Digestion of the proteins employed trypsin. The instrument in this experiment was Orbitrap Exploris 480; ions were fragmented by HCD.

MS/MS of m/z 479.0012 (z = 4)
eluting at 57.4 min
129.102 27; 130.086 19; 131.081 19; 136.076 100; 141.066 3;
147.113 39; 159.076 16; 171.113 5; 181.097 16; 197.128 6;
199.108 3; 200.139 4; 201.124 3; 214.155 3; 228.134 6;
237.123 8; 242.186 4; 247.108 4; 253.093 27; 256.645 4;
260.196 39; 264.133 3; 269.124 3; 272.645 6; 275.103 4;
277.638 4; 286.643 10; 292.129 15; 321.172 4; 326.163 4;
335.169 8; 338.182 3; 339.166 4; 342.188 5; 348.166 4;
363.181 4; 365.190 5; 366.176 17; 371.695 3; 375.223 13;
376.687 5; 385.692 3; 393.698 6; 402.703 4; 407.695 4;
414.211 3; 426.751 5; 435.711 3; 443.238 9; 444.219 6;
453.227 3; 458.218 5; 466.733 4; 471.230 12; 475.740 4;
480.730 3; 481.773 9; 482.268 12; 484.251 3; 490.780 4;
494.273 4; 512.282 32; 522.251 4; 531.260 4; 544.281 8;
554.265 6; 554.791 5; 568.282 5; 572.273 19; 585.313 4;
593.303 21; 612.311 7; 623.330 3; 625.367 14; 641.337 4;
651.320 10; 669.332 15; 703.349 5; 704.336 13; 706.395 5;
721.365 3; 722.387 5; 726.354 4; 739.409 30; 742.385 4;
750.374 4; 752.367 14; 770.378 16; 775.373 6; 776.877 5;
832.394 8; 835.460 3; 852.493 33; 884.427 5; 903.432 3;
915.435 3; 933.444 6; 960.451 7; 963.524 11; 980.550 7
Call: TGQREPTYQLNIHDIK, 99%
Theoretical neutral mass: 1911.9803 Da; Mass error: -2.4 ppm; Intensity explained: 78%; Bond coverage: 13 of 15; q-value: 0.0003; Neutral mass: 1911.976 Da; Peptide ends: one end was not made by the enzyme
Interpreted peaks: 147.113 = y1, 260.196 = y2, 375.223 = y3, 512.282 = y4, 256.645 = y4++, 625.367 = y5, 739.409 = y6, 852.493 = y7, 426.751 = y7++, 980.550 = y8, 490.780 = y8++, 159.076 = b2, 443.238 = b4, 572.273 = b5, 286.643 = b5++, 669.332 = b6, 335.169 = b6++, 770.378 = b7, 385.692 = b7++, 933.444 = b8, 129.102 = y1-H2O, 130.086 = y1-NH3, 242.186 = y2-H2O, 494.273 = y4-H2O, 722.387 = y6-NH3, 835.460 = y7-NH3, 963.524 = y8-NH3, 481.773 = y8-H2O++, 482.268 = y8-NH3++, 141.066 = b2-H2O, 269.124 = b3-H2O, 554.265 = b5-H2O, 277.638 = b5-H2O++, 651.320 = b6-H2O, 326.163 = b6-H2O++, 752.367 = b7-H2O, 376.687 = b7-H2O++, 915.435 = b8-H2O, 458.218 = b8-H2O++, 522.251 = b9-H2O++, 131.081 = a2, 544.281 = a5, 641.337 = a6, 742.385 = a7, 171.113 = int PT-CO, 181.097 = int PT-H2O, 199.108 = int PT, 200.139 = int LN-CO, 228.134 = int LN, 253.093 = int HD, 264.133 = int YQ-CO, 292.129 = int YQ, 342.188 = int GQR, 365.190 = int NIH, 366.176 = int IHD, 414.211 = int QRE, 471.230 = int GQRE, 484.251 = int REPT, 136.076 = imm. Y